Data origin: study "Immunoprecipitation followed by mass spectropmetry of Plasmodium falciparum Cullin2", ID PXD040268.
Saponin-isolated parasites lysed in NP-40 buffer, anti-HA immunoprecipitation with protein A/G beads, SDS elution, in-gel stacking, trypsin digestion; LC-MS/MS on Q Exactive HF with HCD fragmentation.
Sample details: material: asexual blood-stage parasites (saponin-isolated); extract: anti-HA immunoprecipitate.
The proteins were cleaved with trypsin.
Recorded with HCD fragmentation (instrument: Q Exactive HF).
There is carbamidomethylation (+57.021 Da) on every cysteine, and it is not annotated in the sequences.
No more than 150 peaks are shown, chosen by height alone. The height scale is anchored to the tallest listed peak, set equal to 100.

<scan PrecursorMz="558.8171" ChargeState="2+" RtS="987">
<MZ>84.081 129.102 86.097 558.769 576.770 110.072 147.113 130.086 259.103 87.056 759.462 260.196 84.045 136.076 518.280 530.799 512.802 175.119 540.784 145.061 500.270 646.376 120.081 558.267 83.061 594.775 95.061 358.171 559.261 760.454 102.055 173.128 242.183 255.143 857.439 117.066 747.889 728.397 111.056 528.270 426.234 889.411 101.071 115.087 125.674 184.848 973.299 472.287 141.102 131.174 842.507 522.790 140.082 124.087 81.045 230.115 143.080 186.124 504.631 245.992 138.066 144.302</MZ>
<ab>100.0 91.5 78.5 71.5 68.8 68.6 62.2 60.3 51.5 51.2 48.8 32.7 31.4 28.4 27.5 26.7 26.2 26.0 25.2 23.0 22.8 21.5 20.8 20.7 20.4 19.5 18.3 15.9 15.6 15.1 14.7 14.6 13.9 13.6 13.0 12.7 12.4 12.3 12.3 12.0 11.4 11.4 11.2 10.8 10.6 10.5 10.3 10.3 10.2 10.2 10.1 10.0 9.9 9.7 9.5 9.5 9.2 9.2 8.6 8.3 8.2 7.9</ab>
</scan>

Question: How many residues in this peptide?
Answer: It contains 10 residues.

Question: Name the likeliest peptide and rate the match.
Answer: SGNVLKEEIK
ID confidence: 0.99
Not ruled out: none in contention

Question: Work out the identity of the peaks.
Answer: {"84.045": "imm E-H2O", "84.081": "imm K-NH3", "86.097": "imm L/I", "87.056": "imm N", "102.055": "imm E", "117.066": "a2", "129.102": "y1-H2O", "130.086": "y1-NH3", "145.061": "b2", "147.113": "y1", "259.103": "b3", "260.196": "y2", "358.171": "b4", "500.270": "y4-H2O", "518.280": "y4", "646.376": "y5", "728.397": "b7", "759.462": "y6", "857.439": "b8"}

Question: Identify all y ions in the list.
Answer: y1, y2, y4, y5 and y6.